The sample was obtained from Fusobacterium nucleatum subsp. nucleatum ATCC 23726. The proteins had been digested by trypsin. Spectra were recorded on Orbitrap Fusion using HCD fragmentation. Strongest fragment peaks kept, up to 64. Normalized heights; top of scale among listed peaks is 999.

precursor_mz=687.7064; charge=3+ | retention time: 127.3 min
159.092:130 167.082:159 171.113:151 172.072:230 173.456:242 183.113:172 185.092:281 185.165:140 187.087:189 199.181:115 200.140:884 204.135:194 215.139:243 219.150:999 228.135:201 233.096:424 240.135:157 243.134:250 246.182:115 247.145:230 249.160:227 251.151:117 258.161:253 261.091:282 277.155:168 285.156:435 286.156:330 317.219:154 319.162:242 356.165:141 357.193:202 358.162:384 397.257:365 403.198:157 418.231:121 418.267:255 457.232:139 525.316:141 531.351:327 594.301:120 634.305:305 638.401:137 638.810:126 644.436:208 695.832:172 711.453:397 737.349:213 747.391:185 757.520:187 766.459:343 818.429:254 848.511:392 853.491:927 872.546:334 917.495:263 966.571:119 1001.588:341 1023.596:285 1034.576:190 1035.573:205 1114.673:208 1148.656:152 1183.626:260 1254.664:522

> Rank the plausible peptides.
* FVGNLYIAC(+57.02)GISGALQHLK (confidence 0.99)

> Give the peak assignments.
397.257 y3; 525.316 y4; 638.401 y5; 766.459 y7; 853.491 y8; 966.571 y9; 1023.596 y10; 1183.626 y11; 1254.664 y12; 247.145 b2; 286.156 b3-H2O; 219.150 a2; 285.156 int(GNL)
Apparently also in the isolation window: VWAVIEDVIADHPVLLNR, charge 3, m/z 687.05; its peaks: 357.193 b3; 711.453 y6; 848.511 y7; 1034.576 y9